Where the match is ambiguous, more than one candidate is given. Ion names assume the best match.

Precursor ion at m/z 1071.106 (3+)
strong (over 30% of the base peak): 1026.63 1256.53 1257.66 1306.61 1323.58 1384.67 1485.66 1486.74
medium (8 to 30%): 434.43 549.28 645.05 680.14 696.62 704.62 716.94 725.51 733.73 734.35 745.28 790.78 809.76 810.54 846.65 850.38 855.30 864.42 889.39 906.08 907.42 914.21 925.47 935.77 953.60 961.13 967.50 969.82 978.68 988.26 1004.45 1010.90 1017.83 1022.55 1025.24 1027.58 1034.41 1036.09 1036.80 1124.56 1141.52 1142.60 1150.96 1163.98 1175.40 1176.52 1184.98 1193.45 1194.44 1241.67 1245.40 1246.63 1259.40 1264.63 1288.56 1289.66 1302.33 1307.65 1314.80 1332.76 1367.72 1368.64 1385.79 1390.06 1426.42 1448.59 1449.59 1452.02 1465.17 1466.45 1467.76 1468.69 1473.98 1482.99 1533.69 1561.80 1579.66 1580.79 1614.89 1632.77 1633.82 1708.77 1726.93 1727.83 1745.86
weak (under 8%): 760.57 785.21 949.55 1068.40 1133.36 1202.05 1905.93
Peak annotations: 434.43 y3, 549.28 y4, 810.54 y6, 925.47 y7, 1026.63 y8, 1141.52 y9, 1256.53 y10, 1384.67 y11, 1485.66 y12, 1632.77 y13, 1745.86 y14, 1905.93 y15, 953.60 y15^2, 907.42 b7, 1193.45 b10, 1306.61 b11, 1579.66 b13, 978.68 b16^2, 1036.09 b17^2, 1482.99 b24^2, 1124.56 y9-NH3, 889.39 b7-H2O, 1004.45 b8-H2O, 1288.56 b11-H2O, 1448.59 b12-H2O, 1708.77 b14-H2O, 1027.58 y8 13C, 1142.60 y9 13C, 1194.44 b10 13C, 1257.66 y10 13C, 1289.66 b11-H2O 13C, 1307.65 b11 13C, 1385.79 y11 13C, 1486.74 y12 13C, 1580.79 b13 13C, 1633.82 y13 13C
Best candidate: EFHC(cam)GFEDGNIC(cam)LFTQDDTDNFDWTK, 99%
Formula: C140H191N35O49S2
Calculated monoisotopic mass: 3210.2971 Da
Intensity explained: 52%
Order not shown by the fragments: E1-E7, D8-N10, N21-F22, T25-K26

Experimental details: The study's record names Mus musculus and Rattus norvegicus. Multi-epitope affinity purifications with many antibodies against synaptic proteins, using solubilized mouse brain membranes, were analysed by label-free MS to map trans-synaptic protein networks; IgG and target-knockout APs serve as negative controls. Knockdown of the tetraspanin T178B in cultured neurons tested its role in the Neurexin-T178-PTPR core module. Recorded for this sample: material: brain membrane fraction; treatment: affinity purification with anti-GBRA1; method: Orbitrap Elite, CID top10. Digestion was done with trypsin. Fragment tolerance: 0.5 m/z.